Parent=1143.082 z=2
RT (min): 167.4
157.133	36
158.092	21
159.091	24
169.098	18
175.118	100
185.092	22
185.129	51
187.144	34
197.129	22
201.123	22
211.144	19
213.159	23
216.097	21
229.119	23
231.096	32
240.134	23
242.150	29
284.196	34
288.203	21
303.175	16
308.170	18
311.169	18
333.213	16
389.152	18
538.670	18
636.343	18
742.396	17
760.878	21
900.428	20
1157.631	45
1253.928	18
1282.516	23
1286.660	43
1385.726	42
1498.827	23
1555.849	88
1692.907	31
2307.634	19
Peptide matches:
  TESQFHGLVEGAAAALTQGELR: 0.90
Elemental formula: C98H157N29O34 | Calculated monoisotopic mass: 2284.1448 Da | Organism: Chlamydomonas reinhardtii
Peak identities:
157.133	36 internal AL-CO
158.092	21 y_1-NH3
159.091	24 none
169.098	18 none
175.118	100 y_1
185.092	22 none
185.129	51 internal AL
187.144	34 none
197.129	22 none
201.123	22 internal VE-CO
211.144	19 none
213.159	23 internal LV
216.097	21 internal SQ
229.119	23 internal VE
231.096	32 b_2
240.134	23 none
242.150	29 none
284.196	34 none
288.203	21 y_2
303.175	16 none
308.170	18 internal HGL
311.169	18 none
333.213	16 none
389.152	18 none
538.670	18 none
636.343	18 none
742.396	17 none
760.878	21 none
900.428	20 b_8
1157.631	45 y_12
1253.928	18 none
1282.516	23 none
1286.660	43 y_13
1385.726	42 y_14
1498.827	23 y_15
1555.849	88 y_16
1692.907	31 y_17
2307.634	19 none

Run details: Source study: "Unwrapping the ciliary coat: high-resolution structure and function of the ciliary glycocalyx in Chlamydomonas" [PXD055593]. Material from Chlamydomonas reinhardtii was analysed. The study characterises the ciliary glycocalyx of Chlamydomonas reinhardtii, whose main component is the mucin-like glycoprotein FMG1B, using cryo-EM, cryo-ET and proteomics, and compares wild type with fmg1b and fmg1a-fmg1b mutants. The runs deposited here are in-source CID LC-MS/MS analyses of isolated cilia from the wild-type strain, used to identify N-glycosites of FMG1B. The protease used was trypsin. Spectra from Q Exactive HF, fragmentation method HCD.